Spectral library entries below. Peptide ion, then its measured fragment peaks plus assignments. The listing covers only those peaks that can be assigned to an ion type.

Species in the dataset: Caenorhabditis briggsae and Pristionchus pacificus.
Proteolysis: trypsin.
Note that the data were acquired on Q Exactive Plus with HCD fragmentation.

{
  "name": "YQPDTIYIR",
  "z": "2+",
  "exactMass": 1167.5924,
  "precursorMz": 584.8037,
  "peak_list": [[84.045,4,"imm(Q-NH3)"],[86.097,28,"imm(L/I)"],[101.071,3,"imm(Q)"],[136.076,100,"imm(Y)"],[175.119,8,"y1"],[213.088,4,"int. PD"],[264.135,5,"a2"],[275.103,18,"b2-NH3"],[292.129,32,"b2"],[314.135,2,"int. PDT"],[430.238,2,"y7-H2O++"],[439.242,21,"y7++"],[451.264,4,"y3"],[494.266,6,"y8-H2O++"],[665.400,12,"y5"],[780.416,4,"y6"],[877.478,99,"y7"],[988.505,3,"y8-NH3"]]
}
Probability correct: 98%